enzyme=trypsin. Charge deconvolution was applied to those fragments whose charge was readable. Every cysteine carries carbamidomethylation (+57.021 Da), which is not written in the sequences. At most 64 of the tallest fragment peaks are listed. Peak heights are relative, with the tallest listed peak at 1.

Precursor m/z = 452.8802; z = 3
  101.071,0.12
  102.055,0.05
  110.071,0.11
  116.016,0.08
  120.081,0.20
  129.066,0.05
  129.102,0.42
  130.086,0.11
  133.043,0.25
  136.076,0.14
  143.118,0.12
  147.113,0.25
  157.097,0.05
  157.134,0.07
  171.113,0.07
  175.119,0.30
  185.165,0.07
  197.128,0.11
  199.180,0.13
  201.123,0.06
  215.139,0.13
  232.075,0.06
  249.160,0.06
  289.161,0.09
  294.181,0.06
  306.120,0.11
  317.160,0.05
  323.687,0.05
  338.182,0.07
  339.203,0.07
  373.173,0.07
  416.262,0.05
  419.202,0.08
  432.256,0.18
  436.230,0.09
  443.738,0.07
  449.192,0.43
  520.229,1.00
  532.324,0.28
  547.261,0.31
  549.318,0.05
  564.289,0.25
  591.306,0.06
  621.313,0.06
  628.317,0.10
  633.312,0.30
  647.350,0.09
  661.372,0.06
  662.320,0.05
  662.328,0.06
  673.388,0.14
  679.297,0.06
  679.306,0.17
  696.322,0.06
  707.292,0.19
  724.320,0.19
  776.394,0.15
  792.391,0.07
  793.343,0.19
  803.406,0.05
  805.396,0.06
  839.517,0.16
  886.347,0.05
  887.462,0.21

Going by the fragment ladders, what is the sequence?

The neutral mass of the precursor (m/z 452.8802, 3+) is 1355.619 Da.

Series: y; read from: C-terminus; start: water plus a proton (19.018):
y1 175.119: +156.101 = R
y2 289.161: +114.042 = N
y3 449.192: +160.031 = C(+57.02)
y4 520.229: +71.037 = A
y5 633.312: +113.083 = L/I
y6 793.343: +160.031 = C(+57.02)
Delta mass, final y ion to intact peptide (MH+): 563.28 = a stretch that the mass alone does not identify

b ions read from the N-terminal end; the starting point is a proton (1.007):
b? 436.230: +435.223 = a stretch that the mass alone does not identify
b? 564.289: +128.059 = Q
b? 724.320: +160.031 = C(+57.02)

These singly charged ions give only part of the sequence: <435.223>QCLACNR. Read L as L or I.

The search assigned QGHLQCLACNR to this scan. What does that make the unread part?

QGHL accounts for the 435.223 gap (calc. 435.223).
Whole peptide: calculated 1355.619 Da, measured 1355.619.

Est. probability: 0.99
Labelled peaks:
101.07	a1
110.07	H immonium
133.04	C(cam) immonium
175.12	y1
232.08	AC internal
289.16	y2
306.12	b3-17
317.16	y5^2+
419.20	b7^2+
436.23	b4
449.19	y3
520.23	y4
547.26	b5-17
564.29	b5
633.31	y5
696.32	a6
707.29	b6-17
724.32	b6
793.34	y6